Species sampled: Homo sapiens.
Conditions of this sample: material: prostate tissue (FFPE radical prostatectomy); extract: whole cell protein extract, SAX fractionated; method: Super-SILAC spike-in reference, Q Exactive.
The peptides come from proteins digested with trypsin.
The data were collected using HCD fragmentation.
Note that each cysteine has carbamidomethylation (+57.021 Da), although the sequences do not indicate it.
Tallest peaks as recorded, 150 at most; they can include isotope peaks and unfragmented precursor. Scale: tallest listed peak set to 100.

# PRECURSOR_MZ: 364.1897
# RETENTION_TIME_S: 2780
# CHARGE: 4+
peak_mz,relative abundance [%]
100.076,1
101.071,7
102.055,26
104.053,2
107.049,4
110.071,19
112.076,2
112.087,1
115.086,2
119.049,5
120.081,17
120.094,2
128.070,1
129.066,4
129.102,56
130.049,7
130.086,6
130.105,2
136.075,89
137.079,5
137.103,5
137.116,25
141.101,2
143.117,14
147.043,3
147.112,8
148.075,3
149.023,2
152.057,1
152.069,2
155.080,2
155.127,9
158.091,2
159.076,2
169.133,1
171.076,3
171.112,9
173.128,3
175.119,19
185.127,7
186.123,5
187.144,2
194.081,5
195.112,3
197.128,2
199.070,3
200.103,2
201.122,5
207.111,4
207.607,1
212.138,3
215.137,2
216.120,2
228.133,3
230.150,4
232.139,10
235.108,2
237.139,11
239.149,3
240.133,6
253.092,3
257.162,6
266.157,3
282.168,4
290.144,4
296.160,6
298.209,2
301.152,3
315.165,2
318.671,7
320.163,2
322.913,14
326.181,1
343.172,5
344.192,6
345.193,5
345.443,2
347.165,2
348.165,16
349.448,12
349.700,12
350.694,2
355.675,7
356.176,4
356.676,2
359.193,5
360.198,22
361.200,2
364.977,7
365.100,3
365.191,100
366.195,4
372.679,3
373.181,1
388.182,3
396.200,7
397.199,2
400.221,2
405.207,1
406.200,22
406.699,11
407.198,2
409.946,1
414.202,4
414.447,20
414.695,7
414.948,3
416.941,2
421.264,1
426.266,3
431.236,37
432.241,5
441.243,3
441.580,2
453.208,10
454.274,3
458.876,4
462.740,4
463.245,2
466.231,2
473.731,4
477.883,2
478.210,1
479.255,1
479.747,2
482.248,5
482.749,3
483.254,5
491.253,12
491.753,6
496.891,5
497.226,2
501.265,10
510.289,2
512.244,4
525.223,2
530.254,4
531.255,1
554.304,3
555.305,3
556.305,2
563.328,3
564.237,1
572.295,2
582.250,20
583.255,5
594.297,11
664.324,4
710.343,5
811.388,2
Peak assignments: y(1) +R (175.12); y(2) +D (290.14); y(3) +Y (453.21); y(4) +E (582.25); y(5) +K (710.34); y(5)²⁺ (355.68); y(6) +T (811.39); y(6)²⁺ (406.20); y(7)²⁺ +L (462.74); y(8)²⁺ +G (491.25); b(2) +KQ (257.16); b(3) +S (344.19); b(5) +EG (530.25); b(9)²⁺ (501.27); y(1)-NH3 (158.09); y(4)-H2O (564.24); y(5)-NH3²⁺ (347.17); y(8)-H2O²⁺ (482.25); b(2)-H2O (239.15); b(2)-NH3 (240.13); b(2)-H2O²⁺ (120.08); b(3)-H2O (326.18); b(5)-H2O (512.24); TKE internal (359.19); imm Q (101.07); imm E (102.06); imm R-NH3 (112.09); imm Y (136.08); imm Y 13C (137.08); y(5)²⁺ 13C (356.18); y(5)²⁺ 13C2 (356.68); y(6)²⁺ 13C (406.70); y(6)²⁺ 13C2 (407.20); y(7)²⁺ 13C (463.25); y(8)-H2O²⁺ 13C (482.75); y(8)²⁺ 13C (491.75); b(5) 13C (531.26); y(4) 13C (583.26)
What it could be:
  KQSEGLTKEYDR (near certain, 99%)
Calculated monoisotopic mass: 1452.7209 Da
Bond coverage: 10 of 11
Organism: Homo sapiens
Observed mass: 1452.730 Da